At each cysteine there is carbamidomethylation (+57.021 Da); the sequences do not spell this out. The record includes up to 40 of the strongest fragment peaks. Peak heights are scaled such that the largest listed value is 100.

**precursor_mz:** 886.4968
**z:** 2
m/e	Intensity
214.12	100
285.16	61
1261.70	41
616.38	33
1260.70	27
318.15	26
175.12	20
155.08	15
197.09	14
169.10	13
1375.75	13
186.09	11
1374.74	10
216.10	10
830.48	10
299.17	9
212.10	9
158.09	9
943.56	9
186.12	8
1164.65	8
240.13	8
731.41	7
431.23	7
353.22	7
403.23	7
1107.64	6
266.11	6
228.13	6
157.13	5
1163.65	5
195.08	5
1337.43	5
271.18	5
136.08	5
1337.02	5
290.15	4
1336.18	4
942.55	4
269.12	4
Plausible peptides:
1. VNAINPGYIVDTNILR, high, 99%
PTMs: none
Chemical formula: C79H130N22O24
Calculated monoisotopic mass: 1770.9628 Da
Share of listed intensity explained: 84%
Bond coverage: 10 of 15
Source protein: Uncharacterized protein (MGAL_10B043181, A0A8B6BF13)
Protein positions: 182-197
Species: Mytilus galloprovincialis
Precursor neutral mass: 1770.979 Da
Ions assigned:
175.12  y(1)+
616.38  y(5)+
731.41  y(6)+
830.48  y(7)+
943.56  y(8)+
1163.65  y(10)+
1260.70  y(11)+
1374.74  y(12)+
214.12  b(2)+
285.16  b(3)+
158.09  y(1)-NH3+
271.18  y(2)-NH3+
197.09  b(2)-NH3+
186.12  a(2)+
155.08  int(PG)
186.09  int(NA)
212.10  int(NP)
216.10  int(TN)
228.13  int(IN)
269.12  int(NPG)
299.17  int(NAI)
318.15  int(PGY)
431.23  int(PGYI)
136.08  immonium Y
1261.70  y(11)+ 13C
1375.75  y(12)+ 13C

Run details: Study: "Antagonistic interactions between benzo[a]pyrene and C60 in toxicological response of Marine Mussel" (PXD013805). Species: Mytilus galloprovincialis. The proteins had been digested by trypsin. Acquired on LTQ Orbitrap Velos.